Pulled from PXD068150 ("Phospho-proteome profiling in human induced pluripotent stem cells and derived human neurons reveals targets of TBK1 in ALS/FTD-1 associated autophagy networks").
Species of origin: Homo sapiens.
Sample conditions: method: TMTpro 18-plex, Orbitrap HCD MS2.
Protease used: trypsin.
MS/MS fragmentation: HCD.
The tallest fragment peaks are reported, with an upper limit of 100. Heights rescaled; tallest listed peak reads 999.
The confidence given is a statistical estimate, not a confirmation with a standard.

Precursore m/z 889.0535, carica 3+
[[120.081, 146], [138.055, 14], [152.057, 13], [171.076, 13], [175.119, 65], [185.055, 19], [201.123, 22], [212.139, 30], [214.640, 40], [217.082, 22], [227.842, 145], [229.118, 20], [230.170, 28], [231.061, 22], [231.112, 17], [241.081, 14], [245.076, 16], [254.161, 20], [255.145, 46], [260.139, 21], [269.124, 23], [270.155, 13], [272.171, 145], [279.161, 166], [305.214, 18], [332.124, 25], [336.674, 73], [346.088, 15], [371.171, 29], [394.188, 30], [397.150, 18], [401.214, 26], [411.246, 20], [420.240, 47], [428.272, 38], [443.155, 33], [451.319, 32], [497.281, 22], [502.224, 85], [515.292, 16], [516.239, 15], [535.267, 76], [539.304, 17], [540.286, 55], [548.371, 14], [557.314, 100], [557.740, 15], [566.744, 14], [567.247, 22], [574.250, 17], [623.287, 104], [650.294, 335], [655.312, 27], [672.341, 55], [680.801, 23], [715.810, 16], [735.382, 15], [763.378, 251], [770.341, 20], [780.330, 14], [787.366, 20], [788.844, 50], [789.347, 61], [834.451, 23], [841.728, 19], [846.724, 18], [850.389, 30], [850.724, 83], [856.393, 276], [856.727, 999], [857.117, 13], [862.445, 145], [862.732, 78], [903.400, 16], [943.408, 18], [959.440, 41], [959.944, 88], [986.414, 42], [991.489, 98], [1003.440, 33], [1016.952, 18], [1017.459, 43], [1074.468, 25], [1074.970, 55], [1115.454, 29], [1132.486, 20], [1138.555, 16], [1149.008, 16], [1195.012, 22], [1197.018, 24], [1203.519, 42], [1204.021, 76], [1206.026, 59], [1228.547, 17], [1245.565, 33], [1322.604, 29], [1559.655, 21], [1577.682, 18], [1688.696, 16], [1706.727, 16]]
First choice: [+304.2071]-DDDLVEFS[+79.9663]DLESEDDERPR (99%)
Mods: a TMTpro tag on the N-terminus and phosphorylation on S8
Monoisotopic mass: 2664.1401 Da
Bonds covered: 17 of 18
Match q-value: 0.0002
Protein match: Chromodomain-helicase-DNA-binding protein 8 (CHD8, Q9HCK8)
Protein positions: 1413-1431
Labelled peaks: 175.12 -> y1+ | 272.17 -> y2+ | 428.27 -> y3+ | 214.64 -> y3++ | 557.31 -> y4+ | 279.16 -> y4++ | 672.34 -> y5+ | 336.67 -> y5++ | 787.37 -> y6+ | 394.19 -> y6++ | 1003.44 -> y8+ | 502.22 -> y8++ | 1132.49 -> y9+ | 566.74 -> y9++ | 1245.57 -> y10+ | 623.29 -> y10++ | 680.80 -> y11++ | 420.24 -> b1+ | 535.27 -> b2+ | 650.29 -> b3+ | 763.38 -> b4+ | 862.45 -> b5+ | 991.49 -> b6+ | 1138.56 -> b7+ | 254.16 -> y2-H2O+ | 255.15 -> y2-NH3+ | 411.25 -> y3-NH3+ | 539.30 -> y4-H2O+ | 540.29 -> y4-NH3+ | 270.16 -> y4-H2O++ | 655.31 -> y5-NH3+ | 770.34 -> y6-NH3+ | 986.41 -> y8-NH3+ | 1115.45 -> y9-NH3+ | 557.74 -> y9-H2O++ | 1228.55 -> y10-NH3+ | 788.84 -> y13-H3PO4++ | 959.44 -> y16-H3PO4++ | 1016.95 -> y17-H3PO4++ | 1074.47 -> y18-H3PO4++ | 1322.60 -> b9-H3PO4+ | 735.38 -> a4+ | 834.45 -> a5+ | 856.39 -> precursor-H3PO4+++ | 201.12 -> int(DL-CO) | 217.08 -> int(ES) | 229.12 -> int(DL) | 231.06 -> int(DD) | 245.08 -> int(ED) | 120.08 -> imm F | 305.21 -> tag ion | 789.35 -> y13-H3PO4++ iso1 | 959.94 -> y16-H3PO4++ iso1 | 1074.97 -> y18-H3PO4++ iso1